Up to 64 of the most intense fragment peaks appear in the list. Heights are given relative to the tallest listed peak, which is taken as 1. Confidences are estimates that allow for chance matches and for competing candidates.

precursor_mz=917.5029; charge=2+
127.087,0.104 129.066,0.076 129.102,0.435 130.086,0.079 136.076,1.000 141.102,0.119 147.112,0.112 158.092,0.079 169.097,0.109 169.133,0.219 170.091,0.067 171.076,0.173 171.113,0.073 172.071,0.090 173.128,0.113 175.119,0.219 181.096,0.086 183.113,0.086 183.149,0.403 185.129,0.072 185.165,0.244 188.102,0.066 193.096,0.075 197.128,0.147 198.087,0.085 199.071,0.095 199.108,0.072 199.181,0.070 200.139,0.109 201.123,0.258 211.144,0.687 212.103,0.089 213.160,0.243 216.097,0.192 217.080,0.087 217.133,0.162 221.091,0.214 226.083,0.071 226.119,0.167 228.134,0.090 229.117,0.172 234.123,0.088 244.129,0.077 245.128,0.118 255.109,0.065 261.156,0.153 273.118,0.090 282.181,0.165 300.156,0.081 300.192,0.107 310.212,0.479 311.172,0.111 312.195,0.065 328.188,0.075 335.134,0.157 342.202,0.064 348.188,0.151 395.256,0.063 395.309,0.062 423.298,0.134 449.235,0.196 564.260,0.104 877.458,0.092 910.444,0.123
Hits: {"YGNTPLVIVSLLDTSNK": "near certain, 99%"}
PTMs: none; Precursor error: +1.6 ppm; Intensity explained: 40%; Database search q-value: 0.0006; Termini: one end was not made by the enzyme; Residues whose order the peaks leave open: Y1-G2, T4-V9, S10-L12
Fragment matches: 147.112 = y1 +K, 261.156 = y2 +N, 348.188 = y3 +S, 449.235 = y4 +T, 564.260 = y5 +D, 877.458 = y8 +SLL, 221.091 = b2 +YG, 335.134 = b3 +N, 129.102 = y1-H2O, 130.086 = y1-NH3, 244.129 = y2-NH3, 193.096 = a2, 255.109 = int(GNT-H2O), 273.118 = int(GNT), 282.181 = int(IVS-H2O), 300.192 = int(IVS), 310.212 = int(PLV), 342.202 = int(LLD), 423.298 = int(PLVI), 136.076 = imm(Y)

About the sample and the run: The digesting enzyme was trypsin. These are HCD spectra.